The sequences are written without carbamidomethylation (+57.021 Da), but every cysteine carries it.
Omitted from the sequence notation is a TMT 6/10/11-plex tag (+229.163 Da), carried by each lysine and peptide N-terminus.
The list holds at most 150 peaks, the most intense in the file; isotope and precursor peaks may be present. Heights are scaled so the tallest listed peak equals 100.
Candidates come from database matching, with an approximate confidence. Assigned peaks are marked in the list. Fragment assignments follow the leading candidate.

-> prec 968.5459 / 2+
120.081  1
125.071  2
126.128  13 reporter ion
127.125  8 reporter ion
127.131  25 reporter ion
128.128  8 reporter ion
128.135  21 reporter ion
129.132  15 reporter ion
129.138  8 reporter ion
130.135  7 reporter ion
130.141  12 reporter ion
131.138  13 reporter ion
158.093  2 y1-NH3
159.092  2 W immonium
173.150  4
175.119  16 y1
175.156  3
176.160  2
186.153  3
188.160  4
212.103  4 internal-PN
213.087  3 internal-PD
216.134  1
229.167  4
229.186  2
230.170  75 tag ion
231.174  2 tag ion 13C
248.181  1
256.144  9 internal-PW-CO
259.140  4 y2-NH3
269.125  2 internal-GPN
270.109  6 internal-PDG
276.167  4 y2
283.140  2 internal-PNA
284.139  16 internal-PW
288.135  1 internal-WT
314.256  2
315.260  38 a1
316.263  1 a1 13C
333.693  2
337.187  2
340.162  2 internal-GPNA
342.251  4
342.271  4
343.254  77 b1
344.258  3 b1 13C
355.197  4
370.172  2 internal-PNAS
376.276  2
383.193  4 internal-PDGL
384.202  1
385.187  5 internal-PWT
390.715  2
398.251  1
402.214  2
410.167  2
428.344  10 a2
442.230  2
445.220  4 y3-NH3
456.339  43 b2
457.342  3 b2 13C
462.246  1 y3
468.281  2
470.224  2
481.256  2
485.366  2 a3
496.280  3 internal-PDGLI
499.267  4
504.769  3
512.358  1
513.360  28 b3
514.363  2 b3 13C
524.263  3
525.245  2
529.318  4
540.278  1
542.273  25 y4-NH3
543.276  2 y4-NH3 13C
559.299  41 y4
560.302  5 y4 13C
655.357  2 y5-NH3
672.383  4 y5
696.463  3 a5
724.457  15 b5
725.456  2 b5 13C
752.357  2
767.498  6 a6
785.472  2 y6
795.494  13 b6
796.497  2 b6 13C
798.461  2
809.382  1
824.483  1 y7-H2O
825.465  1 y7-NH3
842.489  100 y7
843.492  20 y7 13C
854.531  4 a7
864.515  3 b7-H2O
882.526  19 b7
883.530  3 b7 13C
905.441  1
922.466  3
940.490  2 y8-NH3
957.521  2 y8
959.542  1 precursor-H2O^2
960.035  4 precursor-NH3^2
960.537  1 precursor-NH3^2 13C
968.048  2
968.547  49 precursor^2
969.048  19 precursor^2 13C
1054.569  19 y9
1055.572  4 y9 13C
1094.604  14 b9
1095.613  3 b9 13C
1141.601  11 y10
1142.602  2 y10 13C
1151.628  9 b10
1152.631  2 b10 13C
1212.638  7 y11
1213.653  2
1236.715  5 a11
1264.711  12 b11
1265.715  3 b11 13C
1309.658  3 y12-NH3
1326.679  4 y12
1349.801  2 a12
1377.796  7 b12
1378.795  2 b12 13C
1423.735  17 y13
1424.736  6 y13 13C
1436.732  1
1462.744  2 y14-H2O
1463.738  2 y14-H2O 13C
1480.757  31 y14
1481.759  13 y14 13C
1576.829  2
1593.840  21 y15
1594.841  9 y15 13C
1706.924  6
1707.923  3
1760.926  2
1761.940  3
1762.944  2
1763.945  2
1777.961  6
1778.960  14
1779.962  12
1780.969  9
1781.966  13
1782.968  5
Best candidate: LLGPNASPDGLIPWTR
Assignment confidence: 0.99
Formula: C86[13C]4H143N22[15N]O24
From protein: Signal transducer and activator of transcription 1-alpha/beta (STAT1, P42224)
Location: 526-541
Taxon: Homo sapiens
Measured neutral mass: 1935.077 Da
Residues whose order the peaks leave open: none

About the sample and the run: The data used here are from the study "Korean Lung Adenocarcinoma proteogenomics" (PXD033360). The sample comes from Homo sapiens. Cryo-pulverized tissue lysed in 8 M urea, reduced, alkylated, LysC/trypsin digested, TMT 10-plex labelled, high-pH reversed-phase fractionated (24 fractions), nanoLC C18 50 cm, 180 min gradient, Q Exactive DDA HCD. Sample conditions: material: lung tissue; clinical group: never-smoker lung adenocarcinoma without EGFR or ALK alteration; extract: tryptic peptides, high-pH reversed-phase fraction, global proteome; fraction: 21. Protein digestion was performed with trypsin. Setup: Q Exactive, HCD.